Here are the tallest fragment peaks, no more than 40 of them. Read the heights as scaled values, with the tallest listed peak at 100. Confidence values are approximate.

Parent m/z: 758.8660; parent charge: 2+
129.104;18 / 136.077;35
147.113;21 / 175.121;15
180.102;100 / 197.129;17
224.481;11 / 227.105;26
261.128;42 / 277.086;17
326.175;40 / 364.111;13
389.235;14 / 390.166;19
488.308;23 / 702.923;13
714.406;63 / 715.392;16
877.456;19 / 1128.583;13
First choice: IM(+15.99)ESYYPEVLEK - 0.99
Modified residues: oxidation on M2
Monoisotopic mass: 1515.7167 Da
Mass error: +0.5 ppm
Share of listed intensity explained: 59%
Bonds covered: 7 of 11
Protein's organism: Streptococcus pneumoniae
Peak annotations:
  147.113 y1
  389.235 y3
  488.308 y4
  714.406 y6
  877.456 y7
  261.128 b2
  390.166 b3
  129.104 y1-H2O
  197.129 b2-CH4SO
  227.105 int(PE)
  277.086 int(M(+15.99)E)
  136.077 immonium Y

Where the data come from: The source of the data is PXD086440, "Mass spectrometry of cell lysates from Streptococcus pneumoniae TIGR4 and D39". The study covers Streptococcus pneumoniae TIGR4 and Streptococcus pneumoniae D39. Sample conditions: strain: TIGR4; genotype: wild type; material: cell lysate; extract: size-exclusion fractions 4-5, >10 kDa, SDS-PAGE band. Digested with trypsin. Spectra were acquired on Q Exactive HF.